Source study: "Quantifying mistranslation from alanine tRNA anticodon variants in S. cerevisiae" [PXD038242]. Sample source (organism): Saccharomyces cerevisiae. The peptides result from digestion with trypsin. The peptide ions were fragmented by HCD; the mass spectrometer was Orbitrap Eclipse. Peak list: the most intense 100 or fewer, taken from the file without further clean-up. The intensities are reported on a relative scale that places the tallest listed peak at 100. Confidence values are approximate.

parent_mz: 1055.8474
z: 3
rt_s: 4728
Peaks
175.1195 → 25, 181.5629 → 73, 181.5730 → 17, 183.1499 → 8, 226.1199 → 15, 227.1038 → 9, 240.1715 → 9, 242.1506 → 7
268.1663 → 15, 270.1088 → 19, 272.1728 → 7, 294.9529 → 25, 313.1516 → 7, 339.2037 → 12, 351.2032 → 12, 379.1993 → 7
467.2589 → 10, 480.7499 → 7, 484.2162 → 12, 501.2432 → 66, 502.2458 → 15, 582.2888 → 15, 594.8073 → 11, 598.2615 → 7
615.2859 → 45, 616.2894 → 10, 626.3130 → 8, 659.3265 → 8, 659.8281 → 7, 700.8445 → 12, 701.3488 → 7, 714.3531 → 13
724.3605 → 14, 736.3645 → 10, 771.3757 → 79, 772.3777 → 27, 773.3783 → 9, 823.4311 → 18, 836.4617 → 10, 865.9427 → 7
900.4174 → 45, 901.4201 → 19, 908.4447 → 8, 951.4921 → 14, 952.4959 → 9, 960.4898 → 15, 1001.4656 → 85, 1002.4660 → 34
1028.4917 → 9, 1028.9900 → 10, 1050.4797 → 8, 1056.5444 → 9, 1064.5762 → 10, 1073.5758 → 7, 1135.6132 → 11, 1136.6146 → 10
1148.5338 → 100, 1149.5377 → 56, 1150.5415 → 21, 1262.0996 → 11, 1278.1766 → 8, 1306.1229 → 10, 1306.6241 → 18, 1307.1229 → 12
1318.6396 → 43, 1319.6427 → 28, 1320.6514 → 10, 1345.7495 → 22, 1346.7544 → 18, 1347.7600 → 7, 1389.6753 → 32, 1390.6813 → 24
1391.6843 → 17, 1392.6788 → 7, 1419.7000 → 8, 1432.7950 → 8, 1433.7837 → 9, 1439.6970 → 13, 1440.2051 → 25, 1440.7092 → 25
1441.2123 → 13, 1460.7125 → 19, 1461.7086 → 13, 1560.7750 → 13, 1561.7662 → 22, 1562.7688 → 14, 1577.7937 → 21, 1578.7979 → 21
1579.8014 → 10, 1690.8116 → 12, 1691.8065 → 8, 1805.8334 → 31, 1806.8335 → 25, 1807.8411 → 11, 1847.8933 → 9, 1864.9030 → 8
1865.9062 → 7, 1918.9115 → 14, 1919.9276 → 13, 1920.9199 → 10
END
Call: GTEPGLAQDAAVHIDETAAK[Acetyl]FTEGVNPGGDR
Reliability: confident, 99%
Mods: acetylation on K20; Elemental formula: C134H209N39O50; Calculated monoisotopic mass: 3164.5010 Da; Precursor mass error: +6.1 ppm; Matched intensity: 70%; Bond coverage: 19 of 30; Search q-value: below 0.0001; Protein match: Serine/arginine (SR)-type shuttling mRNA binding protein GBP2 (GBP2, P25555); Taxon: Saccharomyces cerevisiae
Interpreted peaks:
ion	m/z
y1+	175.1195
internal EP	227.1038
internal AK[Acetyl]	242.1506
internal PGL	268.1663
b3-H2O+	270.1088
internal PGLA	339.2037
internal PGLAQ	467.2589
y5-NH3+	484.2162
y5+	501.2432
y5+ isotope	502.2458
internal PGLAQD	582.2888
y6-NH3+	598.2615
y6+	615.2859
y6+ isotope	616.2894
b7+	626.3130
y7+	714.3531
b8-H2O+	736.3645
y8+	771.3757
y8+ isotope	772.3777
y8+ 2nd isotope	773.3783
y9+	900.4174
y9+ isotope	901.4201
y10+	1001.4656
y10+ isotope	1002.4660
y19++	1028.4917
y19++ isotope	1028.9900
y11+	1148.5338
y11+ isotope	1149.5377
y11+ 2nd isotope	1150.5415
y24-NH3++	1262.0996
y25++	1306.1229
y25++ isotope	1306.6241
y25++ 2nd isotope	1307.1229
y12+	1318.6396
y12+ isotope	1319.6427
y12+ 2nd isotope	1320.6514
y13+	1389.6753
y13+ isotope	1390.6813
y13+ 2nd isotope	1391.6843
y13+ 3rd isotope	1392.6788
y28++	1439.6970
y28++ isotope	1440.2051
y28++ 2nd isotope	1440.7092
y28++ 3rd isotope	1441.2123
y14+	1460.7125
y14+ isotope	1461.7086
y15+	1561.7662
y15+ isotope	1562.7688
y16+	1690.8116
y16+ isotope	1691.8065
y17+	1805.8334
y17+ isotope	1806.8335
y17+ 2nd isotope	1807.8411
b19+	1847.8933
y18+	1918.9115
y18+ isotope	1919.9276
y18+ 2nd isotope	1920.9199